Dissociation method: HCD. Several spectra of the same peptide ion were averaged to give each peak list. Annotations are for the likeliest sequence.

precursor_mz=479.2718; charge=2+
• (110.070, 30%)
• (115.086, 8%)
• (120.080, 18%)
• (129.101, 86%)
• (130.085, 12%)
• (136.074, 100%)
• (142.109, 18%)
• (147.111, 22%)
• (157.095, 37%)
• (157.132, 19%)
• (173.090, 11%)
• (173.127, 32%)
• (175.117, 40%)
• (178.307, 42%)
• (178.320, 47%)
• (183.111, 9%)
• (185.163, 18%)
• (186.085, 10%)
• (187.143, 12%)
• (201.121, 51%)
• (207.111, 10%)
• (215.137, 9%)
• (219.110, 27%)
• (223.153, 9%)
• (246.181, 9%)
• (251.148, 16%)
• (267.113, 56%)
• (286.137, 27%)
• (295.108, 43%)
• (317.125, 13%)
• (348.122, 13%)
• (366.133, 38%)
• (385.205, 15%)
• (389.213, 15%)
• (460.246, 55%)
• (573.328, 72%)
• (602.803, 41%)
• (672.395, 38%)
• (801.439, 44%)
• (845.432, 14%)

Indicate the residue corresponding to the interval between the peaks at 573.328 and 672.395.
The distance between the peaks is 99.067, which fits the residue mass of valine (V), 99.068.

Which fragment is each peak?
a2 (129.101), b2 (157.095), y1 (175.117), b3 (286.137), b4 (385.205), y3 (389.213), y4 (460.246), y5 (573.328), y6 (672.395), y7 (801.439)

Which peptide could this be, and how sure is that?
1. GVEVIAVDR: near certain

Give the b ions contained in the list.
b2, b3 and b4.

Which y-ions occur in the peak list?
y1, y3, y4, y5, y6 and y7.